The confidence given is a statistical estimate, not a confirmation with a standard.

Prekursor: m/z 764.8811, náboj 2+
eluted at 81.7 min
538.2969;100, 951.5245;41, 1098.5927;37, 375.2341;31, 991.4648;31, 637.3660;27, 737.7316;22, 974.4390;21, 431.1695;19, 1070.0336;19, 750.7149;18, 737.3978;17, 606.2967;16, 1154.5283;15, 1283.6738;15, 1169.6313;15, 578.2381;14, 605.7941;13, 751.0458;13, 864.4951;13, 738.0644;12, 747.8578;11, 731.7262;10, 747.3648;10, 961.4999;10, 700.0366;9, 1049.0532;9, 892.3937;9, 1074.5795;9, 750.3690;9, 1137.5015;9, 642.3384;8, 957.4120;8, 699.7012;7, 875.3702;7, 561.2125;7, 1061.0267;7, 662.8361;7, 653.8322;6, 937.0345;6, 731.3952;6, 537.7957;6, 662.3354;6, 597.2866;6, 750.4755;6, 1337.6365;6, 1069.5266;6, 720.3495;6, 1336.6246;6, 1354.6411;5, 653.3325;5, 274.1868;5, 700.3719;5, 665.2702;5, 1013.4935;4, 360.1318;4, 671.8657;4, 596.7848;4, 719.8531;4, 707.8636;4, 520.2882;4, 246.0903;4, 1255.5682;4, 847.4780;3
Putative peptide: NMNAFSNLVYTVR
Reliability: 0.99
PTMs: none
Elemental formula: C67H105N19O20S
Precursor error: -1.8 ppm
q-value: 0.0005
Residues the ladder does not order: N7-L8
Peak assignments:
- 274.1868: y2 +VR
- 375.2341: y3 +T
- 538.2969: y4 +Y
- 637.3660: y5 +V
- 864.4951: y7 +NL
- 951.5245: y8 +S
- 1098.5927: y9 +F
- 1169.6313: y10 +A
- 1283.6738: y11 +N
- 642.3384: y11^2
- 707.8636: y12^2 +M
- 246.0903: b2 +NM
- 360.1318: b3 +N
- 431.1695: b4 +A
- 578.2381: b5 +F
- 665.2702: b6 +S
- 892.3937: b8 +NL
- 991.4648: b9 +V
- 1154.5283: b10 +Y
- 1255.5682: b11 +T
- 1354.6411: b12 +V
- 520.2882: y4-H2O
- 561.2125: b5-NH3
- 875.3702: b8-NH3
- 974.4390: b9-NH3
- 1137.5015: b10-NH3
- 1336.6246: b12-H2O
- 1337.6365: b12-H2O M+1

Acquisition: Experimental condition: organism: acid mine drainage microbial community; material: biofilm; time: time point 0; setting: laboratory bioreactor, 40 °C, aerobic. Proteins were cut into peptides with trypsin. Tandem mass spectra were obtained on LTQ Orbitrap Velos by means of CID fragmentation.